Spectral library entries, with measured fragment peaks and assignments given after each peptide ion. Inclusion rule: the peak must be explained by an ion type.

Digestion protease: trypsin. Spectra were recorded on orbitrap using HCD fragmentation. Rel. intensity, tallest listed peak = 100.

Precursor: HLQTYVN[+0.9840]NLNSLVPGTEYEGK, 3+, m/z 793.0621
101.0712;6% = Imm-Q
102.0552;7% = Imm-E
110.0717;16% = Imm-H
129.1027;24% = y_1-18
130.0870;6% = y_1-17
136.0762;27% = Imm-Y
147.1136;10% = y_1
155.0820;6% = internal PG
173.1292;9% = internal SL-28
185.1658;7% = internal LV-28
201.1248;9% = internal SL
202.0828;10% = internal NS
204.1351;15% = y_2
213.1607;7% = internal LV
223.1565;8% = a_2
228.1351;11% = internal NL
230.0780;11% = internal N[+0.9840]N
251.1516;18% = b_2
256.1299;7% = internal PGT
315.1670;15% = y_3-18
333.1783;9% = y_3
379.2101;7% = b_3
385.1731;18% = internal PGTE
440.7081;14% = y_8^2
480.2568;9% = b_4
496.2452;14% = y_4
542.7800;7% = b_9^2
548.2374;7% = internal PGTEY
634.8086;6% = b_11-17^2
643.3201;28% = b_5
726.3268;6% = y_6
742.3915;31% = b_6
783.3530;12% = y_7
857.4166;7% = b_7
862.3988;8% = y_8-18
880.4084;100% = y_8
971.4618;31% = b_8
979.4799;10% = y_9
1084.5518;13% = b_9
1267.6091;12% = b_11-18
1285.6339;8% = b_11
Match probability: 95%
Next best: HLQTYVNN[+0.9840]LNSLVPGTEYEGK, 5%